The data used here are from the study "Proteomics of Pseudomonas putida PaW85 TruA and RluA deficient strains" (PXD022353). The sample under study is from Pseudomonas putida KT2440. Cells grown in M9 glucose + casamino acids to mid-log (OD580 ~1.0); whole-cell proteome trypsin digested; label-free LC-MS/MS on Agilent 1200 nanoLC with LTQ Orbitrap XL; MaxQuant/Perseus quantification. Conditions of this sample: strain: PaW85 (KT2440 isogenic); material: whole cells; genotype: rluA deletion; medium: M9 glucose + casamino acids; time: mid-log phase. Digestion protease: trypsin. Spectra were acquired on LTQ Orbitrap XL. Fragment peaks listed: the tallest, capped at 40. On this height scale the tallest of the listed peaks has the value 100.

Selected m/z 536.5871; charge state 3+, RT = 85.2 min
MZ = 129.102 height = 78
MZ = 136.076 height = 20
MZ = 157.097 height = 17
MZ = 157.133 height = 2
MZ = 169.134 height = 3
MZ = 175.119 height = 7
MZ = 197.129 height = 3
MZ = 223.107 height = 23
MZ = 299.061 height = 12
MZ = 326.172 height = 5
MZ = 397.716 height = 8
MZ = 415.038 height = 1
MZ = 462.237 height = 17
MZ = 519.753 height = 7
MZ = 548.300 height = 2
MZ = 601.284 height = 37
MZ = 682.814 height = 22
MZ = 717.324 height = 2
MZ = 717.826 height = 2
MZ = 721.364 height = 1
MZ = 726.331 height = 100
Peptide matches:
1. GVSYYDENRYVSR	99%
Share of listed intensity explained: 86%
Backbone bonds with an ion: 7 of 12
Source protein: Quinoprotein glucose dehydrogenase (gcd, Q88MX4)
Location: 274-286
Protein's organism: Pseudomonas putida
Neutral mass: 1606.739 Da
Annotated peaks: 129.10 -> a2, 136.08 -> immonium Y, 157.10 -> b2, 175.12 -> y1, 397.72 -> y6++, 462.24 -> y7++, 519.75 -> y8++, 601.28 -> y9++, 682.81 -> y10++, 717.32 -> b12++, 717.83 -> y11-NH3++, 726.33 -> y11++